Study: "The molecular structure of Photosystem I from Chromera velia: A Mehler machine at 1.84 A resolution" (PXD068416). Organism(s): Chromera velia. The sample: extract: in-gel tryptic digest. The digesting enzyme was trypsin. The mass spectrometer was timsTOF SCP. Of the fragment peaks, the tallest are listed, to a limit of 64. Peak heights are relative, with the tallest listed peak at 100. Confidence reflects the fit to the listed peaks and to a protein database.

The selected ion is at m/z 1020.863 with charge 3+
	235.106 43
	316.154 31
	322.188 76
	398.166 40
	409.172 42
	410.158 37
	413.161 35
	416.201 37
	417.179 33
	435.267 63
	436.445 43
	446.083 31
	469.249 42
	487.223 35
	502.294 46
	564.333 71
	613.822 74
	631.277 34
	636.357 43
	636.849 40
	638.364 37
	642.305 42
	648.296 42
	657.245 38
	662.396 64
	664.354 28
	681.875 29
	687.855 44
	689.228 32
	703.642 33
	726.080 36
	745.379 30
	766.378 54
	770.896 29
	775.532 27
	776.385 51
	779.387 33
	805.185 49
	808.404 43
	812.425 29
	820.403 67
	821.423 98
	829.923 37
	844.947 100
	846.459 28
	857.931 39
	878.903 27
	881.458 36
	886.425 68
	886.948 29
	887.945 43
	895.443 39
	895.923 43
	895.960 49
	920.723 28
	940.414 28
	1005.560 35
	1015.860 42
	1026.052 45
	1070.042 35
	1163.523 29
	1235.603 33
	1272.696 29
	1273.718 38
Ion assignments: 322.188 -> y2 +FR, 435.267 -> y3 +I, 662.396 -> y5 +VQ, 636.357 -> y11^2, 613.822 -> b10^2, 779.387 -> b13^2 +FPS, 829.923 -> b14^2 +T, 895.443 -> b15^2 +M, 881.458 -> b7-NH3, 770.896 -> b13-NH3^2, 886.425 -> b15-H2O^2, 398.166 -> int. PEGN, 417.179 -> int. PSTM
Ranked matches:
* LWNRLSQVNDFPSTMPEGNVIVQIFR - 0.90
Matched intensity: 23%
Backbone bonds with an ion: 7 of 25
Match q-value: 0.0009
Protein match: photosystem I (psaB, D9IXI4)
Residues: 335-360